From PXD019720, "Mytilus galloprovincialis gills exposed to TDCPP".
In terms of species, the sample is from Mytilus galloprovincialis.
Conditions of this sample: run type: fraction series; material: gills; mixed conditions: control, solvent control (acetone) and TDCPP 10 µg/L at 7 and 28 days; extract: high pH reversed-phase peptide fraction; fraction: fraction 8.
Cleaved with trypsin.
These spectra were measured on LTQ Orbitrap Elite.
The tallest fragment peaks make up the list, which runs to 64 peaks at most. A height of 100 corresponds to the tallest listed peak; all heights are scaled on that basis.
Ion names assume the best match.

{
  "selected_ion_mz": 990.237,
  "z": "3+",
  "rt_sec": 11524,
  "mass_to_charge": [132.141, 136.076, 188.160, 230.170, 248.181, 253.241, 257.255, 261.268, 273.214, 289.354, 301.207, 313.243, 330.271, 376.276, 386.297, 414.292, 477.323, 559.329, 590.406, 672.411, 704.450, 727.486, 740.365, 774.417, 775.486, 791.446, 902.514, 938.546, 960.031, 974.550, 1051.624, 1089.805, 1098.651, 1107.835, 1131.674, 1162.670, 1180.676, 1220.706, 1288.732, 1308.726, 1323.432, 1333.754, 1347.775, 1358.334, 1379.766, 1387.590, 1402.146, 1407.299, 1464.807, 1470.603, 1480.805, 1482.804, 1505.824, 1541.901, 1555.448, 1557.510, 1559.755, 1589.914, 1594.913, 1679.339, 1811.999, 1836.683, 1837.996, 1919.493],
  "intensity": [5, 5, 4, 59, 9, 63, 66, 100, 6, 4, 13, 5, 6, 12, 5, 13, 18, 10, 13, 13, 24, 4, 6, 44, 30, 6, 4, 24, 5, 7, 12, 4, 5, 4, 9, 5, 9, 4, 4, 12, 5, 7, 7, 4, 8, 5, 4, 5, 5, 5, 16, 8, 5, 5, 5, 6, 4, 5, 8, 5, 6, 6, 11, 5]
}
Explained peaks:
mz,ion
136.076,imm(Y)
230.170,tag ion
273.214,a1
301.207,b1
376.276,y1
386.297,a2
414.292,b2
477.323,y2
590.406,y3
704.450,y4
774.417,b6
775.486,y5
938.546,y6
1051.624,y7
1131.674,b7
1162.670,y8-H2O
1180.676,y8
1308.726,y9
1379.766,y10
1480.805,y11
1589.914,b11
1837.996,y14
Interpretation: [+229.1629]-ALTSGDK[+229.1629]PFITAQELYANLTK[+229.1629] (confidence 99%)
Mods: a TMT 6/10/11-plex tag on the N-terminus, a TMT 6/10/11-plex tag on K7 and a TMT 6/10/11-plex tag on K21; Formula: C127[13C]12H225N28[15N]3O39; Intensity explained: 44%; Protein: Spectrin alpha (MGAL_10B045158, A0A8B6D810); Organism: Mytilus galloprovincialis; Order taken from the database: T3-D6, P8-I10